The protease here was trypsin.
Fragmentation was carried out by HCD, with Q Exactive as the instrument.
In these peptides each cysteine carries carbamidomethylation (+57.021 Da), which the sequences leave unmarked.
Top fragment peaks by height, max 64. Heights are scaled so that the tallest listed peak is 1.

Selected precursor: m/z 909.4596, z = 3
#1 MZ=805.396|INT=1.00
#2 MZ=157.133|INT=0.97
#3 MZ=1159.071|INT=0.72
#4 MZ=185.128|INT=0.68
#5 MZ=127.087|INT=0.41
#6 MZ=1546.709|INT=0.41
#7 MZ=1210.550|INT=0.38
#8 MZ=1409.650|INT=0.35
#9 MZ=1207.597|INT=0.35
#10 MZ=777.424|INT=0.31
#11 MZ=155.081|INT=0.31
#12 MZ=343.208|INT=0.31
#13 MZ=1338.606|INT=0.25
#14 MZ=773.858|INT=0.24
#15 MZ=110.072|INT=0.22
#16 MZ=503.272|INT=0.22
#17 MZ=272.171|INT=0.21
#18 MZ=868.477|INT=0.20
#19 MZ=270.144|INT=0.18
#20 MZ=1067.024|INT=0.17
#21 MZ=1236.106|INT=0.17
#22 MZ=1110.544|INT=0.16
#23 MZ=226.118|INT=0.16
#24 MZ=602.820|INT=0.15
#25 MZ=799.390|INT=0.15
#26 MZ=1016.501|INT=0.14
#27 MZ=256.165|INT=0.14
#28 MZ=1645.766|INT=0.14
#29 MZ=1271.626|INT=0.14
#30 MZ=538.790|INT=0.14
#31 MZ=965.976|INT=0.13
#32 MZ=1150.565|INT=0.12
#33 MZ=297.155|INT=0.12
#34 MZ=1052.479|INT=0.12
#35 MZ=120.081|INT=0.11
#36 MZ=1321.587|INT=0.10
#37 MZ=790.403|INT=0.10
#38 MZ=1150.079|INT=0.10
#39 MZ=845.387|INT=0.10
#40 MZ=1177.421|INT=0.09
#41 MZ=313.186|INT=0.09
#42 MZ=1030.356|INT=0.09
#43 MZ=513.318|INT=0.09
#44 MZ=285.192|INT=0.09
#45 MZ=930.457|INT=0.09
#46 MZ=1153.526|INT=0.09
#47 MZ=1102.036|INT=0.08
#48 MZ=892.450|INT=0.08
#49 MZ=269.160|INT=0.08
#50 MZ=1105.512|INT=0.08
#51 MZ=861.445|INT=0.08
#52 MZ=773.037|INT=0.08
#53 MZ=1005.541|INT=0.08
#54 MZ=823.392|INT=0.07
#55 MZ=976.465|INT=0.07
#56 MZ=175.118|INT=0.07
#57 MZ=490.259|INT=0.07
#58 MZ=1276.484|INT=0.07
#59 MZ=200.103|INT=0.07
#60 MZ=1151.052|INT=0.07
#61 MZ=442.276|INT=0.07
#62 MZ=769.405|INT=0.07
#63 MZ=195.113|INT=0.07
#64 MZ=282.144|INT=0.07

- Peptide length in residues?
  Residue count: 27.

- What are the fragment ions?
  y1 at 175.118, y2 at 272.171, y3 at 343.208, y4 at 442.276, y5 at 513.318, y7 at 777.424, y8 at 892.450, y9 at 1052.479, y10 at 1153.526, y11 at 1210.550, y12 at 1338.606, y13 at 1409.650, y14 at 1546.709, y14(2+) at 773.858, y15 at 1645.766, y15(2+) at 823.392, y17(2+) at 930.457, y18(2+) at 965.976, y19(2+) at 1016.501, y20(2+) at 1067.024, y21(2+) at 1110.544, y22(2+) at 1159.071, y23(2+) at 1207.597, y24(2+) at 1236.106, y25(2+) at 1271.626, b2 at 185.128, b3 at 256.165, b4 at 313.186, y12-17 at 1321.587, y21-17(2+) at 1102.036, y22-17(2+) at 1150.565, a2 at 157.133, a4 at 285.192, GP-28 internal at 127.087, GP internal at 155.081, PP internal at 195.113, AQ internal at 200.103, AGP internal at 226.118, PPS internal at 282.144, imm. H at 110.072

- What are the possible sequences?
  AIAGPPSTTATLVHAQGTCDTYAVAPR
Confidence in the match: very strong, 99%
Could also be: nothing close

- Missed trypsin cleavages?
  The peptide contains none.

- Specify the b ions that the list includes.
  b2, b3 and b4.